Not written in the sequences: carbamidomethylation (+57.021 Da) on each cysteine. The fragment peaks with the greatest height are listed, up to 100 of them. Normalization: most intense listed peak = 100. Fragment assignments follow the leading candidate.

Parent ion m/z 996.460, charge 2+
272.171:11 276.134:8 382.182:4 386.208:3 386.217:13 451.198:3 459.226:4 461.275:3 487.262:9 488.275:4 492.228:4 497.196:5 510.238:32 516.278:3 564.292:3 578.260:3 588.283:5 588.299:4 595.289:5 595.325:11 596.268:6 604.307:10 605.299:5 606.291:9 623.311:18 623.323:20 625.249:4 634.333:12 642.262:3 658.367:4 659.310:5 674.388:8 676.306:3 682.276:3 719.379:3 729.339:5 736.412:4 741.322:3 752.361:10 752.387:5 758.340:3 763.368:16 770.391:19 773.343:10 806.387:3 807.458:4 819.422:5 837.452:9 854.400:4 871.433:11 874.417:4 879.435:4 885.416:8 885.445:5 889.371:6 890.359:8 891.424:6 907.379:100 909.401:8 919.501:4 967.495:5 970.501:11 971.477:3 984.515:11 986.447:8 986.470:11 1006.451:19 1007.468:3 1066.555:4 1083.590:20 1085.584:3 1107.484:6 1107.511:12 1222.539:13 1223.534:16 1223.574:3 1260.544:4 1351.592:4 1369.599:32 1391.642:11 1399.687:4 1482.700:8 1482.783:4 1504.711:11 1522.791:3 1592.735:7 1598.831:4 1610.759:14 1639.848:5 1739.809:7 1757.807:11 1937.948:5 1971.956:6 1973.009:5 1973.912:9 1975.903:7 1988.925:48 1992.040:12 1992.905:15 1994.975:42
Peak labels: y2 +PR at 272.171; y3 +N at 386.217; y4 +T at 487.262; y5 +F at 634.333; y6 +E at 763.368; y7 +Q at 891.424; y8 +D at 1006.451; y9 +T at 1107.511; y10 +D at 1222.539; y11 +F at 1369.599; y12 +L at 1482.700; y13 +Q at 1610.759; y14 +F at 1757.807; b3 +SFF at 382.182; b4 +Q at 510.238; b5 +L at 623.323; b6 +F at 770.391; b7 +D at 885.416; b8 +T at 986.470; y7-NH3 at 874.417; y11-H2O at 1351.592; y11-H2O++ at 676.306; y13-H2O at 1592.735; y14-H2O at 1739.809; b4-H2O at 492.228; b5-H2O at 605.299; b5-NH3 at 606.291; b6-H2O at 752.387; a5 at 595.325; y10 M+1 at 1223.534
Putative IDs:
1. SFFQLFDTDQEFTNPR (prob. 99%)
Modifications: none; Matched intensity: 37%; Protein: DUF177 domain-containing protein (D1631_17795, A0A3M7TKG2); Position in protein: 28-43; Measured neutral mass: 1990.905 Da; Order taken from the database: S1-F2, P15-R16

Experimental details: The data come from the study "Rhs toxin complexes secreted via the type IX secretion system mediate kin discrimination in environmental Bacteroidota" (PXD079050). Species of origin: Chryseobacterium nematophagum. Conditions of this sample: material: culture supernatant (secreted proteins); genotype: wild type; time: overnight culture; extract: TCA precipitation. Proteolysis was carried out with trypsin. The peptides were measured on timsTOF HT.